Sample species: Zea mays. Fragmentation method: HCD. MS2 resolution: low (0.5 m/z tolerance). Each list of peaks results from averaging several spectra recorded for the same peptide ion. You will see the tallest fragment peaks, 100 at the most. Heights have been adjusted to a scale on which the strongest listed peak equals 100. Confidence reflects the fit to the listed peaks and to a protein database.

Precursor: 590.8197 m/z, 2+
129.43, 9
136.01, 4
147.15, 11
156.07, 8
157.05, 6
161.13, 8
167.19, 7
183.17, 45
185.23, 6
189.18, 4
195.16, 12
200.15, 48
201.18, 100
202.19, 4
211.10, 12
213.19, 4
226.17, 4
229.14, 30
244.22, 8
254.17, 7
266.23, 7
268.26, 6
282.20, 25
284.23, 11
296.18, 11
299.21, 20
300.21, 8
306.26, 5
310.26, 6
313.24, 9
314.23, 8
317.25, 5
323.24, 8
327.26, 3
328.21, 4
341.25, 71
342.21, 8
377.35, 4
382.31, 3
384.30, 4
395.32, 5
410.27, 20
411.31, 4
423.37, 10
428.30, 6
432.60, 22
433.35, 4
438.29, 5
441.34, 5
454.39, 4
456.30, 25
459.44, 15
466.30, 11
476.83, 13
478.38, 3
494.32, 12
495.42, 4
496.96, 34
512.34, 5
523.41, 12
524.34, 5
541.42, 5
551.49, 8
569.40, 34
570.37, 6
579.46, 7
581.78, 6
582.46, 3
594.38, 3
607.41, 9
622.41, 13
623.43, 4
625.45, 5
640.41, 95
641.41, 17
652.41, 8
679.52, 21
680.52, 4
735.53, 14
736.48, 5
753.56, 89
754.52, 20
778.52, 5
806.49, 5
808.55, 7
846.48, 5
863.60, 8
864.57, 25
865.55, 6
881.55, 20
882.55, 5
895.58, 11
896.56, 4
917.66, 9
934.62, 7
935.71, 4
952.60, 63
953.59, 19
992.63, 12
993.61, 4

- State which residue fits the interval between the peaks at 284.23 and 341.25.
  Delta = 57.02; match: glycine (G) (residue mass 57.02).

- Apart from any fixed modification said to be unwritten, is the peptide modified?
  No, nothing to report.

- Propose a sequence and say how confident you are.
  EVAQLALDGHK
Estimated confidence: 0.99

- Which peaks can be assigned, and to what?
  147.15 y1; 284.23 y2; 341.25 y3; 456.30 y4; 569.40 y5; 640.41 y6; 753.56 y7; 881.55 y8; 952.60 y9; 476.83 y9²⁺; 229.14 b2; 428.30 b4; 541.42 b5; 266.23 y2-H2O; 323.24 y3-H2O; 438.29 y4-H2O; 622.41 y6-H2O; 735.53 y7-H2O; 863.60 y8-H2O; 864.57 y8-NH3; 934.62 y9-H2O; 211.10 b2-H2O; 282.20 b3-H2O; 410.27 b4-H2O; 523.41 b5-H2O; 594.38 b6-H2O; 201.18 a2; 570.37 y5 13C; 641.41 y6 13C; 754.52 y7 13C; 865.55 y8-NH3 13C; 882.55 y8 13C; 935.71 y9-H2O 13C; 953.59 y9 13C